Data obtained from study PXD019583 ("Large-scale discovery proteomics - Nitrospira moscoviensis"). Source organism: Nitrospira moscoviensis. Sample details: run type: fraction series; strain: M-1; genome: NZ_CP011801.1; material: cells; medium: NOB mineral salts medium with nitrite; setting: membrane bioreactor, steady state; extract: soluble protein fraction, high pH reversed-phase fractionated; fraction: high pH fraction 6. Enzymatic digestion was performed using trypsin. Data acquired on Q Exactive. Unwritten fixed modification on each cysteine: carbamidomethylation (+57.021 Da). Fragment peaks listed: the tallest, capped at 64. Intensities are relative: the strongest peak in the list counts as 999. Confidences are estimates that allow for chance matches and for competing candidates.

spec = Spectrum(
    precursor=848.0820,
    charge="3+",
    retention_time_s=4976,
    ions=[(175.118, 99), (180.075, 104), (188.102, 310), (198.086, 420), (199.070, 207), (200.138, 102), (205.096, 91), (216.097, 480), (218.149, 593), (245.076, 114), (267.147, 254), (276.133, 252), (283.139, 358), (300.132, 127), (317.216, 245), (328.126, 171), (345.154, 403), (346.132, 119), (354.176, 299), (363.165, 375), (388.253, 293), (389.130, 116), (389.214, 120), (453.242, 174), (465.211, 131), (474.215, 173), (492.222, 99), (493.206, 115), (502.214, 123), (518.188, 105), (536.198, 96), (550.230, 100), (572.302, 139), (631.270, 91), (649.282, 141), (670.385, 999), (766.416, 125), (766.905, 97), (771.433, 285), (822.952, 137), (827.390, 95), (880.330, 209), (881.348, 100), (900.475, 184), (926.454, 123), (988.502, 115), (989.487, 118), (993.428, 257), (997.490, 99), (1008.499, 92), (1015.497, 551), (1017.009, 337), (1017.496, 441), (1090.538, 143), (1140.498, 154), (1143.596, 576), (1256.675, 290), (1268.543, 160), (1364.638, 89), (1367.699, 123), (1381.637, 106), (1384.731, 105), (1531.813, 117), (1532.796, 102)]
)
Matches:
1. QSFFGSEDLFQIKDETPGQAVAK | very strong, 99%
Modifications: none
Chemical formula: C114H172N28O38
Calculated monoisotopic mass: 2541.2387 Da
Precursor mass error: -5.7 ppm
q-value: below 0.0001
Source protein: Lipoprotein (NITMOv2_1951, A0A0K2GBP1)
Protein positions: 61-83
Peaks accounted for:
670.39  y7
218.15  y2
1143.60  y11
1015.50  y10
216.10  b2
198.09  b2-18
345.15  b3-18
363.17  b3
283.14  internal-PGQ
1017.01  y19^2
188.10  a2
354.18  internal-PGQA
388.25  y4
1256.68  y12
771.43  y8
993.43  b9-18
276.13  internal-FQ
317.22  y3
199.07  b2-17
900.48  y9
453.24  internal-PGQAV
474.22  internal-KDET
1268.54  b11-18
1140.50  b10-18
1090.54  y20^2
572.30  y11^2
822.95  y15^2
1367.70  y13-17
389.21  internal-LFQ
1531.81  y14
389.13  internal-GSED
493.21  b4-17
988.50  y18^2
245.08  internal-ED
1381.64  b12-18
1384.73  y13
200.14  y2-18
550.23  b5-17
997.49  y10-18
492.22  b4-18
1008.50  y19-17^2
205.10  internal-FG